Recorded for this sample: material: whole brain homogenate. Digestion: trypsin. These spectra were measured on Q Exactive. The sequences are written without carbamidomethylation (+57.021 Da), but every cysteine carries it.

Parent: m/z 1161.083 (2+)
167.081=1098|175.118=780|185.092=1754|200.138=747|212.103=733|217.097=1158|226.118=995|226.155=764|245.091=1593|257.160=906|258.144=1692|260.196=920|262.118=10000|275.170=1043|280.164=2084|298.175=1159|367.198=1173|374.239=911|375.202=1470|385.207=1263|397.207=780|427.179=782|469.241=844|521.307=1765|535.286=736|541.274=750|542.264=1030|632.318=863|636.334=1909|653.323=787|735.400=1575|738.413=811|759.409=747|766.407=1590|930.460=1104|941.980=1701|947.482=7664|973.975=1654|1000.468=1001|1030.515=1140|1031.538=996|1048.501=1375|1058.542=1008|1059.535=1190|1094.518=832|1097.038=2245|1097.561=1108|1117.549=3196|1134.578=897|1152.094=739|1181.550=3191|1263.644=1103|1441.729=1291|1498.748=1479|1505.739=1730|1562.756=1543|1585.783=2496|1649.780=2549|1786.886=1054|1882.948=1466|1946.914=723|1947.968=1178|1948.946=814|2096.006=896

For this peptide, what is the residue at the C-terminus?
Lysine (K)

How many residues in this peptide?
Number of residues: 21.

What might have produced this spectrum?
- FNIPSISGPNISM[Oxidation]PDVDFNLK | 99%

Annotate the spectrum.
167.081 is int(PS-H2O), 185.092 is int(PS), 212.103 is int(PN), 245.091 is b2-NH3, 258.144 is int(ISG), 260.196 is y2, 262.118 is b2, 280.164 is int(IPS-H2O), 298.175 is int(IPS), 374.239 is y3, 375.202 is b3, 385.207 is int(PSIS), 427.179 is int(PDVD), 521.307 is y4, 541.274 is b5-H2O, 542.264 is b5-NH3, 636.334 is y5, 735.400 is y6, 759.409 is b7, 930.460 is y8-NH3, 941.980 is y18-CH4SO++, 947.482 is y8, 973.975 is y18++, 1030.515 is y19++, 1094.518 is y9, 1117.549 is y10-CH4SO, 1181.550 is y10, 1441.729 is y13-CH4SO, 1498.748 is y14-CH4SO, 1505.739 is y13, 1562.756 is y14, 1585.783 is y15-CH4SO, 1649.780 is y15, 1882.948 is y18-CH4SO